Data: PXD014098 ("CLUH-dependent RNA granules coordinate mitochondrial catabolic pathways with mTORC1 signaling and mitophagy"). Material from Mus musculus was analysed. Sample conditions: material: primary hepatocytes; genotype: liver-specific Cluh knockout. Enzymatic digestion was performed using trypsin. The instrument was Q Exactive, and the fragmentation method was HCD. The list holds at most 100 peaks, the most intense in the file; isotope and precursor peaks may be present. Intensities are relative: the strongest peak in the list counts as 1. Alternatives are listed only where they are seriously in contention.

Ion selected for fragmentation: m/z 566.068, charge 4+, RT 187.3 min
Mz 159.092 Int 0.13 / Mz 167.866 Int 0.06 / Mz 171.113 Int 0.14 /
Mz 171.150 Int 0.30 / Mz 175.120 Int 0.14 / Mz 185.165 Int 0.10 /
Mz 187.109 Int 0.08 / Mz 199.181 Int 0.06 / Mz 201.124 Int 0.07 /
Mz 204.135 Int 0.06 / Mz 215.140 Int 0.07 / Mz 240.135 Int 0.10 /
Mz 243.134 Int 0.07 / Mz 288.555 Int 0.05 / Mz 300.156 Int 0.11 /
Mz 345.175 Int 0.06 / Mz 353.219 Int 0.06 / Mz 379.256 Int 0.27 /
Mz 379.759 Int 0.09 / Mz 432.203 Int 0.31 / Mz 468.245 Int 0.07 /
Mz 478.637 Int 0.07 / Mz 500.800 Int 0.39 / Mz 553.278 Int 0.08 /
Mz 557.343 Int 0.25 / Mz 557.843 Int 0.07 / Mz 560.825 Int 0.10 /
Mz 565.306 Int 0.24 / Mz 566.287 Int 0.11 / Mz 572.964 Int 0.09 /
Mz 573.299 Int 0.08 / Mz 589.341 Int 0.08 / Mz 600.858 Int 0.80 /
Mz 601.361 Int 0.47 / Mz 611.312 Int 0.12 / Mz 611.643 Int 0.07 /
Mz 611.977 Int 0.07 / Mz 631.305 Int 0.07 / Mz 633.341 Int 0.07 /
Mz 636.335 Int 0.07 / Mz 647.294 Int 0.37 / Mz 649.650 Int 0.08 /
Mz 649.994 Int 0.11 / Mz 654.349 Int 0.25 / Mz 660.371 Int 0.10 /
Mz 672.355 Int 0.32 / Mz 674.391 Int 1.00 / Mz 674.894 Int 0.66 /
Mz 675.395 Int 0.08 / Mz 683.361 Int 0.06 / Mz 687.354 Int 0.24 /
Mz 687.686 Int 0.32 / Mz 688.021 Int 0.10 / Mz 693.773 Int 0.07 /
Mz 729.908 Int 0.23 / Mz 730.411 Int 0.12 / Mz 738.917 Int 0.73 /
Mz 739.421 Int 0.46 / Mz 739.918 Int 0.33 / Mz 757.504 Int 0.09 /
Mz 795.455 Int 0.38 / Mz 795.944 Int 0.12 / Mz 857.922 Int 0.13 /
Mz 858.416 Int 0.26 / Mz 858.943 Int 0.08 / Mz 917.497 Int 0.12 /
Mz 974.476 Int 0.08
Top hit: EKLDSVIEFSIQDSLLIRR
Confidence: 90%
Chemical formula: C100H169N27O32
Explained intensity: 61%
Backbone bonds with an ion: 8 of 18
From protein: Adenylate kinase 2, mitochondrial (Ak2, Q9WTP6)
Protein's organism: Mus musculus
Neutral mass: 2260.243 Da
Order not fixed by the main ion series: E1-V6, Q12-D13, S14-R18
Fragment assignments:
674.391  y11 2+
600.858  y10 2+
738.917  y12 2+
674.894  y11 2+ isotope
601.361  y10 2+ isotope
739.421  y12 2+ isotope
500.800  y8 2+
795.455  y13 2+
739.918  y12 2+ 2nd isotope
672.355  b6
379.256  y6 2+
557.343  y9 2+
654.349  b6-H2O
729.908  y12-H2O 2+
175.120  y1
730.411  y12-H2O 2+ isotope
240.135  b2-H2O
379.759  y6 2+ isotope
757.504  y6
675.395  y11 2+ 2nd isotope
187.109  internal SV
201.124  internal SI
243.134  internal IE
557.843  y9 2+ isotope
215.140  internal IE-CO
468.245  b4-H2O
353.219  b3-H2O